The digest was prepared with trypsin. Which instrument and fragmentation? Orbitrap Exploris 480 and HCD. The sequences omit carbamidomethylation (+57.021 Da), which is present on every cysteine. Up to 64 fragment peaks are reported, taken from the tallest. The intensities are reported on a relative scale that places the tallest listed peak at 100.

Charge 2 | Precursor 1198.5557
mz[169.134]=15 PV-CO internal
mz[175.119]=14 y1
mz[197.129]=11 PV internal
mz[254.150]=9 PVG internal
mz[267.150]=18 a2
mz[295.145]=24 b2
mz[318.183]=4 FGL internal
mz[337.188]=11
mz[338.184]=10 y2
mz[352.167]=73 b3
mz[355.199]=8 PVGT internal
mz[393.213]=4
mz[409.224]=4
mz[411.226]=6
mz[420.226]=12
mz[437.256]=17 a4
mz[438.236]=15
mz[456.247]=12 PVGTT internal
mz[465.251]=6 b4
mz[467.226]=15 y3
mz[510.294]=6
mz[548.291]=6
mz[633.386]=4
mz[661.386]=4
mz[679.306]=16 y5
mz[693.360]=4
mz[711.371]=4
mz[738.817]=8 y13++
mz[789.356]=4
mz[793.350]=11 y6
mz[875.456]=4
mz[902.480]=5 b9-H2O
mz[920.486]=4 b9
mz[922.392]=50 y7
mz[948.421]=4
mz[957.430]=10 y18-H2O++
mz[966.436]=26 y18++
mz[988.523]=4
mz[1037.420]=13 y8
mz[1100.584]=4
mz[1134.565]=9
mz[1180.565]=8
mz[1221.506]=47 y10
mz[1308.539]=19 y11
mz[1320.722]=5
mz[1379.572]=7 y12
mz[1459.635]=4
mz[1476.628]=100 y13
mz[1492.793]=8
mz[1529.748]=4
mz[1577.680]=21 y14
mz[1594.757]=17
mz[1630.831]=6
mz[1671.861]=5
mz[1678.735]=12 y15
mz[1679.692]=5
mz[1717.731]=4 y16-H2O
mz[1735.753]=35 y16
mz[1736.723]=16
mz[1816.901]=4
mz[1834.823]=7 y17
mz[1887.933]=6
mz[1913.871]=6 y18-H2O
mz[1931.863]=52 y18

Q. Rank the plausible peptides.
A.
1. FFGLPVGTTPASPSN[Deamidated]ENPDEYR, probability 99%

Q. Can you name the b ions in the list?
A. b2, b3, b4 and b9.

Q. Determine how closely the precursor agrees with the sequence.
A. A theoretical m/z of 1198.5557 puts the error at 0.0 ppm.

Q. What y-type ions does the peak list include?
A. y1, y2, y3, y5, y6, y7, y8, y10, y11, y12, y13, y14, y15, y16, y17 and y18.